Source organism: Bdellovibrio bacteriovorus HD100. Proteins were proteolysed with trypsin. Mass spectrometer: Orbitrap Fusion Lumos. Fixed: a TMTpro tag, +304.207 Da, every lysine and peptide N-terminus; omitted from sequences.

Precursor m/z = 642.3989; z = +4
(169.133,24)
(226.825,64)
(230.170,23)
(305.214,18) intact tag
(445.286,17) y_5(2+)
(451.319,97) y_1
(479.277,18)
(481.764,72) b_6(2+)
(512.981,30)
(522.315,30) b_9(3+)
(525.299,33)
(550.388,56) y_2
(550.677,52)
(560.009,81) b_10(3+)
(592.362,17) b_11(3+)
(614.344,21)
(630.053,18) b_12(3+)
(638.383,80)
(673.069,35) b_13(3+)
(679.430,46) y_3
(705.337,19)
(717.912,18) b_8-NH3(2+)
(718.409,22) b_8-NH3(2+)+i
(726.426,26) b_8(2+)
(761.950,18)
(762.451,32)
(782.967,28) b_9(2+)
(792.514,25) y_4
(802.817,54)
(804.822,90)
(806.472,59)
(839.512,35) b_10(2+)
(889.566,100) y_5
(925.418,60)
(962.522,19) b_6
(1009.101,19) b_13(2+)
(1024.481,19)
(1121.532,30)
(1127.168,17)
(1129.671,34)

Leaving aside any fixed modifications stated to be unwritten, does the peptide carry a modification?
No, none to report.

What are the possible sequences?
GRVTEDGKILPLEVK
P(correct): 99%

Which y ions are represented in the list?
y1, y2, y3, y4 and y5.

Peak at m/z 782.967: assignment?
The peak at m/z 782.967 belongs to b_9(2+), i.e. the first 9 residues (GRVTEDGKI), charge 2+.

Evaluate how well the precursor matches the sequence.
The m/z calculates to 642.3992, so the error is -0.4 ppm.

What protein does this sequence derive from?
Co-chaperonin GroES (groES, Q6MRI2), residues 51 to 65.